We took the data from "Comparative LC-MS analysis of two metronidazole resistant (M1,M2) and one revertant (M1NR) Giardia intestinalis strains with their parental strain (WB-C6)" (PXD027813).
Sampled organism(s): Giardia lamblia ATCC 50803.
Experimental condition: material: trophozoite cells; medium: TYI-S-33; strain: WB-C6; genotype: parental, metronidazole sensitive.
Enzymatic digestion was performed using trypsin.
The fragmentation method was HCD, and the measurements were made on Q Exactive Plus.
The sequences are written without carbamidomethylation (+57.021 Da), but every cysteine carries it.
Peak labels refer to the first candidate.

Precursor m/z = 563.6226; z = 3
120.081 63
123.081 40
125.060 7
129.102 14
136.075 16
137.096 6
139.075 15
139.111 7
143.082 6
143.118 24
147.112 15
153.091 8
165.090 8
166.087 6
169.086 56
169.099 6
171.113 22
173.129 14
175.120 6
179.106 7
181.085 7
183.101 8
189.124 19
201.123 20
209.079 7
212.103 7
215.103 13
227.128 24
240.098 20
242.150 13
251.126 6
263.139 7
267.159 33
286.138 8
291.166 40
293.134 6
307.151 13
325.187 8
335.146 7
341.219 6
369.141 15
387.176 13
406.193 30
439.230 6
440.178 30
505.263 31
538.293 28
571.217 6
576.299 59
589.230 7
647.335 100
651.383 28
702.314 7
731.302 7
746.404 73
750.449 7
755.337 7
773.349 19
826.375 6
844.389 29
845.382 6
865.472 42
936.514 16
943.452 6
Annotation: 129.102 -> y1-H2O, 143.082 -> int. AA, 143.118 -> int. AV-CO, 147.112 -> y1, 171.113 -> int. AV, 215.103 -> int. VD, 240.098 -> b2-H2O, 242.150 -> int. AAV, 286.138 -> int. AVD, 291.166 -> y3, 341.219 -> int. AAVV, 369.141 -> b3-H2O, 406.193 -> y4, 440.178 -> b4-H2O, 505.263 -> y5, 571.217 -> b5-H2O, 576.299 -> y6, 589.230 -> b5, 647.335 -> y7, 702.314 -> b6, 746.404 -> y8, 755.337 -> b7-H2O, 773.349 -> b7, 826.375 -> b8-H2O, 844.389 -> b8, 943.452 -> b9
Putative IDs:
#1 EQEAMIAAVVAAVDSGK, secure
Modifications: none
Chemical formula: C71H121N19O26S
Precursor error: +0.5 ppm
Matched intensity: 51%
Cleavages seen: 11 of 16
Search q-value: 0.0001
Organism: Giardia intestinalis